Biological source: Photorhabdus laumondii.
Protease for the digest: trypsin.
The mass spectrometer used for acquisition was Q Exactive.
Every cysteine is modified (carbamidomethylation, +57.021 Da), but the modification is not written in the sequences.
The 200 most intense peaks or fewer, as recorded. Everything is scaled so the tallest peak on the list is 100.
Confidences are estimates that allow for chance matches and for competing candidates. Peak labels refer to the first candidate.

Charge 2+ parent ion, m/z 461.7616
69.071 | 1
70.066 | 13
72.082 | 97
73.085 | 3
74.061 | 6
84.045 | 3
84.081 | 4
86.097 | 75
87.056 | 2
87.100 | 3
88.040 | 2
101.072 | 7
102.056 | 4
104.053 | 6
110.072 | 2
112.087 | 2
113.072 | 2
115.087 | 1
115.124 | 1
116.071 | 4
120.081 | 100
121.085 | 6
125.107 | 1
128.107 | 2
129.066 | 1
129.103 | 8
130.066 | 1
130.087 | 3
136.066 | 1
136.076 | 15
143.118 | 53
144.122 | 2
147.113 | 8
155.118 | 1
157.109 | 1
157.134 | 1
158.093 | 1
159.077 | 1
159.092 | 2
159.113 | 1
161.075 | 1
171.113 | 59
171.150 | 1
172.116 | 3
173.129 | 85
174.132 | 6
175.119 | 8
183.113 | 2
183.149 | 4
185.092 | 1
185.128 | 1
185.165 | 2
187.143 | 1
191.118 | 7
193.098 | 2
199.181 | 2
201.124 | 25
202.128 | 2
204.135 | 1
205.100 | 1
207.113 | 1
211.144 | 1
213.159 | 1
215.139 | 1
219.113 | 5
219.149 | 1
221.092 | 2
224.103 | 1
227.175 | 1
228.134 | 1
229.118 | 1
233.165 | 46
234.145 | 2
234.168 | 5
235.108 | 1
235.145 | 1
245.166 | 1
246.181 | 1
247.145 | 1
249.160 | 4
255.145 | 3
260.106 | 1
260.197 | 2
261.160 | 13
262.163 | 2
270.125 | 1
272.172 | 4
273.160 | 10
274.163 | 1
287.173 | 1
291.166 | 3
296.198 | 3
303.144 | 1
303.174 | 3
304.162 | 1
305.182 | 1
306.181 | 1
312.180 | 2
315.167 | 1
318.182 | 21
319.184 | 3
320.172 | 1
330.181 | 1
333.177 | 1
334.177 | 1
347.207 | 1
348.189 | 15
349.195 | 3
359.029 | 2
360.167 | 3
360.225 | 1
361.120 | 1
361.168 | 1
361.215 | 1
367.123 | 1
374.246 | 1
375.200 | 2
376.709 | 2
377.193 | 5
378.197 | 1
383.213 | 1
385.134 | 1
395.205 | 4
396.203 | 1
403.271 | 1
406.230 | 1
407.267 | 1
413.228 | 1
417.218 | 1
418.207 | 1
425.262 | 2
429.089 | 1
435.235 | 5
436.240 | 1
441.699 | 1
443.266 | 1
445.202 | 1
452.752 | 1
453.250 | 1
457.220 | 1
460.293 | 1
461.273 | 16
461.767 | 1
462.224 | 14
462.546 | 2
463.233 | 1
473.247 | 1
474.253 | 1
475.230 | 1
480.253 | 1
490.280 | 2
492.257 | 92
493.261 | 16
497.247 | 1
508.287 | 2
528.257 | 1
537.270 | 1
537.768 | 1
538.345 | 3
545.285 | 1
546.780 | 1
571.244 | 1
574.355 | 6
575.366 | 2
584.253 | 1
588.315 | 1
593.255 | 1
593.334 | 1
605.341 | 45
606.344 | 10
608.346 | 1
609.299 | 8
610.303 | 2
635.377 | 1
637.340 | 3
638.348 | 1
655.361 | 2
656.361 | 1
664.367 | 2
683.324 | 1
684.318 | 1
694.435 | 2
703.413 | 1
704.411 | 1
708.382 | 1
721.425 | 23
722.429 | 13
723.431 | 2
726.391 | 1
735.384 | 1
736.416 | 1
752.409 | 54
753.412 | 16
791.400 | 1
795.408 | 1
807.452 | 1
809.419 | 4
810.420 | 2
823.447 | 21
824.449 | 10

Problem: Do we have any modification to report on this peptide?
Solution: No, none to report.

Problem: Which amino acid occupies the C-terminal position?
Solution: The residue is proline (P).

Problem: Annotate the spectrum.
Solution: 116.071 is y1 +P | 272.172 is y2 +R | 435.235 is y3 +Y | 492.257 is y4 +G | 605.341 is y5 +I | 303.174 is y5++ | 752.409 is y6 +F | 376.709 is y6++ | 823.447 is y7 +A | 171.113 is b2 +VA | 318.182 is b3 +F | 807.452 is b7 | 255.145 is y2-NH3 | 418.207 is y3-NH3 | 474.253 is y4-H2O | 475.230 is y4-NH3 | 588.315 is y5-NH3 | 735.384 is y6-NH3 | 143.118 is a2 | 452.752 is prec-H2O++ | 453.250 is prec-NH3++ | 461.767 is prec++ | 191.118 is internal AF-CO | 193.098 is internal GY-CO | 219.113 is internal AF | 221.092 is internal GY | 233.165 is internal FI-CO | 261.160 is internal FI | 320.172 is internal YR | 334.177 is internal IGY | 377.193 is internal GYR | 490.280 is internal IGYR | 70.066 is immonium P | 72.082 is immonium V | 86.097 is immonium L/I | 112.087 is immonium R-NH3 | 120.081 is immonium F | 136.076 is immonium Y | 73.085 is immonium V M+1 | 87.100 is immonium L/I M+1 | 121.085 is immonium F M+1 | 144.122 is a2 M+1 | 172.116 is b2 M+1 | 234.168 is internal FI-CO M+1 | 262.163 is internal FI M+1 | 319.184 is b3 M+1 | 378.197 is internal GYR M+1 | 436.240 is y3 M+1 | 493.261 is y4 M+1 | 606.344 is y5 M+1 | 753.412 is y6 M+1 | 824.449 is y7 M+1

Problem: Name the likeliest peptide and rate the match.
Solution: VAFIGYRP
Match confidence: 0.99